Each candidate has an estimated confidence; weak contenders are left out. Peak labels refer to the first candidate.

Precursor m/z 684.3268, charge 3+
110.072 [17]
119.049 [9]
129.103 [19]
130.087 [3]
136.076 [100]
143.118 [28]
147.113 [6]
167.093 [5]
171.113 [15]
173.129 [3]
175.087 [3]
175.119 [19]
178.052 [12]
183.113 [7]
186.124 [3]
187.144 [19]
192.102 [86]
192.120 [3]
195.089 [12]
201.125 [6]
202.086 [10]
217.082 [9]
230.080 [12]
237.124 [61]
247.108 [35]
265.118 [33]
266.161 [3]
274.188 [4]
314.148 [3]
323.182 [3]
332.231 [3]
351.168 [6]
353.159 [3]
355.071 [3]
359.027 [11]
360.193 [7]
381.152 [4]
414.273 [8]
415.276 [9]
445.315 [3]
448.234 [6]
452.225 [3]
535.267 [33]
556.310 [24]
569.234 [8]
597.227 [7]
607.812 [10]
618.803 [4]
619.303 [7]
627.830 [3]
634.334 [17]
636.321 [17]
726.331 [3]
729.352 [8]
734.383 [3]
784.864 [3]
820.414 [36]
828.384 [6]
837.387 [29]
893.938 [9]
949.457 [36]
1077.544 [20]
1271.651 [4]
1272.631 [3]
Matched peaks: 175.119 y1, 274.188 y2, 448.234 y3, 535.267 y4, 634.334 y5, 820.414 y6, 949.457 y7, 1077.544 y8, 607.812 y9^2, 636.321 y10^2, 729.352 y12^2, 837.387 y14^2, 893.938 y15^2, 265.118 b2, 784.864 y13-H2O^2, 828.384 y14-H2O^2, 247.108 b2-H2O, 360.193 b3-H2O, 237.124 a2, 167.093 int(GH-CO), 173.129 int(IS-CO), 183.113 int(IS-H2O), 195.089 int(GH), 201.125 int(IS), 217.082 int(SE), 266.161 int(HK), 323.182 int(GHK), 381.152 int(ADGH), 452.225 int(GHKE), 110.072 immonium H, 136.076 immonium Y
Possible sequences: {"YTISEADGHKEWVSC[Propionamide]VR": 0.90}
Mods: propionamide on C15
Formula: C89H135N25O29S
Monoisotopic mass: 2049.9578 Da
Share of listed intensity explained: 62%
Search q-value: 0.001
Order not shown by the fragments: Y1-T2, S4-E5, A6-D7

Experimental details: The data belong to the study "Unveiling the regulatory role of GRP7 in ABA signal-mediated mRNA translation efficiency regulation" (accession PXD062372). The analysed material came from Arabidopsis thaliana. Conditions of this sample: material: seedlings, 3 days old; strain: Col-0; genotype: pACTIN2::FLAG-eL18y transgenic; extract: anti-FLAG immunoprecipitate; method: in-gel digest, nanoLC-MS/MS Q Exactive. Enzymatic digestion was performed using trypsin. Fragmentation technique: HCD.